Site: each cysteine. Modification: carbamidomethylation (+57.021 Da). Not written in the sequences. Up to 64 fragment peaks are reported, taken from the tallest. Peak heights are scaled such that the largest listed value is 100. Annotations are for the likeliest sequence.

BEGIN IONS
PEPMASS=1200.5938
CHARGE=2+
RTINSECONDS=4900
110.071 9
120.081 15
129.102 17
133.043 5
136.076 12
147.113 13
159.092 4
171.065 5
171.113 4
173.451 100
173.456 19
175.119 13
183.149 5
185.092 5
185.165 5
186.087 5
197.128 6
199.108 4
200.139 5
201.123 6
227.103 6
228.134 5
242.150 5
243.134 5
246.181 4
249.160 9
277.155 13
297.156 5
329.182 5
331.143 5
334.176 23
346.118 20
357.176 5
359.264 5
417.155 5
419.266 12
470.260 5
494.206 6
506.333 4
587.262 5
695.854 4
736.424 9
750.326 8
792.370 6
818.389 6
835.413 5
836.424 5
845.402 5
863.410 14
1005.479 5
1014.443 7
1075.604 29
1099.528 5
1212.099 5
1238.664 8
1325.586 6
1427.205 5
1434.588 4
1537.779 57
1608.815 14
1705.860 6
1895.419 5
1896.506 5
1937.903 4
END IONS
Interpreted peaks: y13 (1537.779), y9 (1075.604), b3 (334.176), internal CGQ (346.118), y1-H2O (129.102), immonium F (120.081), b8 (863.410), y14 (1608.815), y1 (147.113), b2 (277.155), immonium Y (136.076), y6 (736.424), a2 (249.160), y10 (1238.664), b12 (1325.586), b7 (792.370), internal GIC (331.143), immonium C(cam) (133.043), internal CGQA (417.155), a8 (835.413), y3 (359.264), internal QAP (297.156), b8-H2O (845.402), y4 (506.333), y2 (246.181)
Matches:
  YIGICGQAPSDYPEITEFLVK, confident
Modifications: only the fixed ones; Formula: C110H166N24O34S; Calculated monoisotopic mass: 2399.1719 Da; Mass error: +0.5 ppm; From protein: Phosphoenolpyruvate synthase (ppsA, A0AA86ALG4); Order not fixed by the main ion series: Y1-I2, I4-Q7, P9-D11, P13-I15, T16-E17

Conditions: The study covers Sulfurospirillum multivorans and Sulfurospirillum cavolei NBRC 109482. Sample details: material: cells; extract: crude extract, short SDS gel cleanup. For digestion, trypsin was used. Instrument = Orbitrap Fusion; fragmentation = HCD.